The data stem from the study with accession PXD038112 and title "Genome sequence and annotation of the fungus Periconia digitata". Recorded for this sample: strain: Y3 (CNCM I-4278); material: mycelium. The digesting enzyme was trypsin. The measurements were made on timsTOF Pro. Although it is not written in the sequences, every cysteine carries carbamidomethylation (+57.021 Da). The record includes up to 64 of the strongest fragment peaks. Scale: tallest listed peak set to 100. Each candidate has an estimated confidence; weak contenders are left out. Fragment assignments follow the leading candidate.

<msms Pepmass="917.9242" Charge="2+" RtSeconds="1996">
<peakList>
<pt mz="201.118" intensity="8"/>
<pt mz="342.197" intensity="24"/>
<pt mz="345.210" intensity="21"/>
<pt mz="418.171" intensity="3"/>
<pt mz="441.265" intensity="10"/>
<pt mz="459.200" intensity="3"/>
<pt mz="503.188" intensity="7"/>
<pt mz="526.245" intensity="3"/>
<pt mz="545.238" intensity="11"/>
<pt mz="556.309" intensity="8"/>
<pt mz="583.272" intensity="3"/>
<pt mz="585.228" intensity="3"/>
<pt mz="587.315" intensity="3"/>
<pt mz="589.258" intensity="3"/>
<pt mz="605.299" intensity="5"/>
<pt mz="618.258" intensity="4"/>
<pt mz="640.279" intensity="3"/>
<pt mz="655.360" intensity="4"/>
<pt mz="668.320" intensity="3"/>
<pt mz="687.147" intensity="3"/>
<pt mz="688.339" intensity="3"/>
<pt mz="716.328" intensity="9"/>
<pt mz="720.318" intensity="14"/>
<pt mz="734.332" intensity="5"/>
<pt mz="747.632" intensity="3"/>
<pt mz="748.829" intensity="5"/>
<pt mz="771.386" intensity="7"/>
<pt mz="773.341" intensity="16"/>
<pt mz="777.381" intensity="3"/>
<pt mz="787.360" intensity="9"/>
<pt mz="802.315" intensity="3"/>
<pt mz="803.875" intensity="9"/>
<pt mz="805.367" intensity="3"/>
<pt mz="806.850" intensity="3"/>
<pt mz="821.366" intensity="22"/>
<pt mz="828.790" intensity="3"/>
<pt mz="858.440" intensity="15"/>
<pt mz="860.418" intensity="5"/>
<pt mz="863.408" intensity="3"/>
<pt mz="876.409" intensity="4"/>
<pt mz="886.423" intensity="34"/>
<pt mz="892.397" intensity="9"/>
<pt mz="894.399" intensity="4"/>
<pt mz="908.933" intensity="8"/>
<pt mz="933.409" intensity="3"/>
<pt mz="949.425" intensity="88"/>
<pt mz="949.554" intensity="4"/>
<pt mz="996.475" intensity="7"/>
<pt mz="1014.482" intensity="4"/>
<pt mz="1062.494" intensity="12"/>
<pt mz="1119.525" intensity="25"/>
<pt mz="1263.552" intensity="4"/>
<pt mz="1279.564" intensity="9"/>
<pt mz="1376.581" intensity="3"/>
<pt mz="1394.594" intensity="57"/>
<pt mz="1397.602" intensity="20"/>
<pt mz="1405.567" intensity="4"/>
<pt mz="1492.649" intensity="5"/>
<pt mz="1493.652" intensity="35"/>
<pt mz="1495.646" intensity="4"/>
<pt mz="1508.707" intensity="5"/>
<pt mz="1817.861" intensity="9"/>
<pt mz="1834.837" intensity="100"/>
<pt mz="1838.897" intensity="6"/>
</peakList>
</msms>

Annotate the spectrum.
mz,ion
201.118,a_2
342.197,b_3
345.210,y_3
441.265,b_4
605.299,y_5
640.279,y_12++
716.328,b_6
720.318,y_6
773.341,b_7
803.875,y_15++
821.366,y_7
860.418,y_16++
886.423,b_8
892.397,y_8
908.933,parent-H2O++
949.425,y_9
996.475,b_10-H2O
1014.482,b_10
1062.494,y_10
1119.525,y_11
1279.564,y_12
1376.581,y_13-H2O
1394.594,y_13
1493.652,y_14
1834.837,parent

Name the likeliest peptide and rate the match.
#1 DLLVDCGIGATDMEPTK - very strong

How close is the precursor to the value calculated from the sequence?
Error -8.2 ppm vs. calculated m/z 917.9317.

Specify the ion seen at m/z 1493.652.
m/z 1493.652 corresponds to y_14, i.e. the last 14 residues (VDCGIGATDMEPTK), charge 1+.